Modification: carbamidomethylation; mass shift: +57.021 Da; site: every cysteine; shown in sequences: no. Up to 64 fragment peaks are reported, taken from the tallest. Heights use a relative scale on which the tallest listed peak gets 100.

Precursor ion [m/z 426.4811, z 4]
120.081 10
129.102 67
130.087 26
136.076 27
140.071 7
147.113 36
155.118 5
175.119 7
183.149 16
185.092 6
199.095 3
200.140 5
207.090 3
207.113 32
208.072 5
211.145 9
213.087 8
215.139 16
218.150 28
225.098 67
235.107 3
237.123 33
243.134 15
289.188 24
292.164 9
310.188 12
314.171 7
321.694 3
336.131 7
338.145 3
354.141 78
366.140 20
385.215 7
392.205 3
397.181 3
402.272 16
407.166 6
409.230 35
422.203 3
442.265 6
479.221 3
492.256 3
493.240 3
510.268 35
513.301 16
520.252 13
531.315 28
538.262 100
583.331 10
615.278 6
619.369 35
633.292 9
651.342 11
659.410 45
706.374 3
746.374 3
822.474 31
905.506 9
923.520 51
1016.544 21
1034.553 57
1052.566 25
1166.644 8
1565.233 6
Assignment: SHEALLETYKELAAK (99%)
Elemental formula: C76H123N19O25
Monoisotopic mass: 1701.8938 Da
Cleavages seen: 12 of 14
Measured neutral mass: 1701.895 Da
Stretches of unproven order: S1-H2, A4-L5
Interpreted peaks:
y1-H2O+: 129.102
y1-NH3+: 130.087
Imm-Y: 136.076
y1+: 147.113
y2-H2O+: 200.140
b2-H2O+: 207.090
internal LE-CO: 215.139
y2+: 218.150
b2+: 225.098
internal LE: 243.134
y3+: 289.188
internal YK: 292.164
internal EAL: 314.171
y6-NH3++: 321.694
b3-H2O+: 336.131
internal HEA: 338.145
b3+: 354.141
y4+: 402.272
b4-H2O+: 407.166
internal KELA: 442.265
a5+: 510.268
y5-H2O+: 513.301
b5-H2O+: 520.252
y5+: 531.315
b5+: 538.262
y10++: 583.331
b6+: 651.342
y6+: 659.410
y7+: 822.474
y8-H2O+: 905.506
y8+: 923.520
y9-H2O+: 1034.553
y9+: 1052.566

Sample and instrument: The sample analysed here came from Verticillium dahliae JR2. Experimental condition: strain: JR2; material: mycelium; medium: simulated xylem medium; time: 2 days; extract: GFP pull-down eluate. The proteins were cleaved with trypsin. Data acquired on Q Exactive HF. Processing: isotope clusters collapsed and converted to charge 1; other peaks left as measured.